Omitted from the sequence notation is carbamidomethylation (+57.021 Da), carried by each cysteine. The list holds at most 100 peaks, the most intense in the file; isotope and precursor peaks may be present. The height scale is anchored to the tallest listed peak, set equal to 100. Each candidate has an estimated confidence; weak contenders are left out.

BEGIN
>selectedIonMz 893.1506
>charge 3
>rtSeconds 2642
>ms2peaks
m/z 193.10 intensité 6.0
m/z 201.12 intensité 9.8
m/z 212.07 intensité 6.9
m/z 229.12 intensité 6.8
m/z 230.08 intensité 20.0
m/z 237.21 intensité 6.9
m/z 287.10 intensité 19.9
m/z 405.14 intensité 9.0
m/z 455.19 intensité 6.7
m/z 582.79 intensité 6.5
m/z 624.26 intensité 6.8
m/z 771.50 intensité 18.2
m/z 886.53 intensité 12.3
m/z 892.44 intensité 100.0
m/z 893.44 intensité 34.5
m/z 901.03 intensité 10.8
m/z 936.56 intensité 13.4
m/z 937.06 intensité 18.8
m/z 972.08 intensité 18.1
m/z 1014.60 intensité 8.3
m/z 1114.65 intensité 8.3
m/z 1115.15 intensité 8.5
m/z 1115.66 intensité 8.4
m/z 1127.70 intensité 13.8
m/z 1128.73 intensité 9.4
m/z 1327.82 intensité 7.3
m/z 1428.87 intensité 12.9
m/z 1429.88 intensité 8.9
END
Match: DNGYGDLAATSALTTVIKDPISLTIK
Probability correct: 0.90
PTMs: none; Molecular formula: C118H197N29O41; Calculated monoisotopic mass: 2676.4222 Da; Explained intensity: 53%; Bonds covered: 11 of 25; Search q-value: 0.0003; Precursor neutral mass: 2676.430 Da
Annotation:
* 201.12 = internal TV
* 212.07 = b2-H2O
* 229.12 = internal DL
* 230.08 = b2
* 287.10 = b3
* 771.50 = y7
* 886.53 = y8
* 901.03 = y17++
* 936.56 = y18++
* 937.06 = y18++ 13C
* 972.08 = y19++
* 1114.65 = y22++
* 1115.15 = y22++ 13C
* 1115.66 = y22++ 13C2
* 1127.70 = y10
* 1327.82 = y12
* 1428.87 = y13
* 1429.88 = y13 13C

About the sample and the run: Sample details: organism: Plasmodium falciparum; strain: NF54; extract: streptavidin pull-down of biotinylated proteins; method: nanoLC-MS/MS Orbitrap Exploris 480 DDA positive mode. Digestion of the proteins employed trypsin. Which fragmentation method? HCD.